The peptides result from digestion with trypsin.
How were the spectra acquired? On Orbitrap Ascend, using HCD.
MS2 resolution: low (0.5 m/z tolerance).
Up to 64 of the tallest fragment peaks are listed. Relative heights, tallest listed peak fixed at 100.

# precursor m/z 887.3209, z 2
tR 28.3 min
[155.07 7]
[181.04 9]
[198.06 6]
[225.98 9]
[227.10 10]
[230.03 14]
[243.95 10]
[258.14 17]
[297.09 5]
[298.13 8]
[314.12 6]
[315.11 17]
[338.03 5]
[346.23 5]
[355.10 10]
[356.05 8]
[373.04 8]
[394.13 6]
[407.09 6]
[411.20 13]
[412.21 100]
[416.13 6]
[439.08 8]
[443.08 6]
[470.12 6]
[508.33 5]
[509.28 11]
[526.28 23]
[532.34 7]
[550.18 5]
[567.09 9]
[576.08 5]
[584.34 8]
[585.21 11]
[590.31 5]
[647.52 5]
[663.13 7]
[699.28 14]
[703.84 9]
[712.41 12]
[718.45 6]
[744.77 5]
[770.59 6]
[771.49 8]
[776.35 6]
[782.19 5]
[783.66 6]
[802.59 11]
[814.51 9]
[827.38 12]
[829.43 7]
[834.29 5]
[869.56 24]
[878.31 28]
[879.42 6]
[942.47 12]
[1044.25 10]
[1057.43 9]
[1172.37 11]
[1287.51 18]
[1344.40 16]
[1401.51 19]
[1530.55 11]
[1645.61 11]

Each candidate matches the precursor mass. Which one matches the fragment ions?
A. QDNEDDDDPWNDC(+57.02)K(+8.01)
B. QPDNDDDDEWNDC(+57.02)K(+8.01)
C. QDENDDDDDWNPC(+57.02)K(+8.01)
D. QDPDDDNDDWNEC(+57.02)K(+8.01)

C, i.e. QDENDDDDDWNPC(+57.02)K(+8.01). Matched b and y ions stand at 12 for A, 6 for B, 15 for C and 6 for D.

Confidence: 0.99
Fragment matches: [(155.07, "y1"), (315.11, "y2"), (412.21, "y3"), (526.28, "y4"), (712.41, "y5"), (827.38, "y6"), (942.47, "y7"), (1057.43, "y8"), (1172.37, "y9"), (1287.51, "y10"), (1401.51, "y11"), (1530.55, "y12"), (1645.61, "y13"), (373.04, "b3"), (297.09, "y2-H2O"), (298.13, "y2-NH3"), (394.13, "y3-H2O"), (508.33, "y4-H2O"), (509.28, "y4-NH3"), (814.51, "y13-H2O^2"), (225.98, "b2-H2O"), (227.10, "b2-NH3"), (355.10, "b3-H2O"), (470.12, "b4-NH3"), (584.34, "b5-H2O"), (585.21, "b5-NH3"), (699.28, "b6-H2O"), (1044.25, "b9-H2O"), (1344.40, "b11-H2O"), (878.31, "p-H2O^2")]